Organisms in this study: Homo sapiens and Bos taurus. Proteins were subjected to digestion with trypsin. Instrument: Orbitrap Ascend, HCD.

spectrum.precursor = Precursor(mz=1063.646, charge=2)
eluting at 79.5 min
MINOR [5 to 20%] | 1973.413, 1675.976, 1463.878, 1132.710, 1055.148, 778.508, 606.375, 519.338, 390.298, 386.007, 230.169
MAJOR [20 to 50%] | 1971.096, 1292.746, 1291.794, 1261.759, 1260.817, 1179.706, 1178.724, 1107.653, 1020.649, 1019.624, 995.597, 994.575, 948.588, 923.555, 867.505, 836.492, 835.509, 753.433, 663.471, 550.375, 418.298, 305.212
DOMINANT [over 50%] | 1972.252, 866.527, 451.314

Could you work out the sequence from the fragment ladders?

The precursor, m/z 1063.646 with charge state 2+, has neutral mass 2125.277 Da.

Stepping through the y ions from the C-terminus, beginning from water plus a proton (19.018):
y1 451.314: +432.296 = K(+304.21)
y2 550.375: +99.061 = V
y3 663.471: +113.096 = L/I
y4 778.508: +115.037 = D
Subtract the last y ion from the whole peptide (MH+): 1347.78 = an unread stretch

In the b series, reading runs from the N-terminus and begins at a proton (1.007):
b1 418.298: +417.291 = L/I with the terminal +304.21
b2 519.338: +101.040 = T
b3 606.375: +87.037 = S
b4 753.433: +147.058 = F
b5 866.527: +113.094 = L/I
b6 923.555: +57.028 = G
b7 994.575: +71.020 = A
b8 1107.653: +113.078 = L/I
b10 1291.794: +184.141 = maybe A + L/I; order not shown
b? 1675.976: +384.182 = an unread stretch
Delta (MH+ - H2O - last b): 432.30 = K(+304.21)

The complement of y 778.508 lies 56.99 from b 1291.794: G

So far the sequence reads (tmtpro)-LTSFLGAL<184.141>GDLVK(tmtpro), with masses in place of the unread parts. Leu and Ile weigh the same, so both are written L.

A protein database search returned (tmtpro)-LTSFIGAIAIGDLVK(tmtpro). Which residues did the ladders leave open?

184.141 = AI (calculated 184.121)
Its calculated mass is 2125.301 Da, and the precursor gives 2125.277.

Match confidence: 99%
Annotated peaks:
- 451.314: y1
- 866.527: b5
- 994.575: b7
- 418.298: b1
- 835.509: y5
- 1019.624: y7
- 1178.724: b9
- 1107.653: b8
- 753.433: b4
- 663.471: y3
- 1291.794: b10
- 948.588: y6
- 550.375: y2
- 923.555: b6
- 305.212: tag ion
- 1675.976: b14
- 606.375: b3
- 519.338: b2
- 1055.148: precursor-NH3^2+
- 1132.710: y8
- 390.298: a1
- 778.508: y4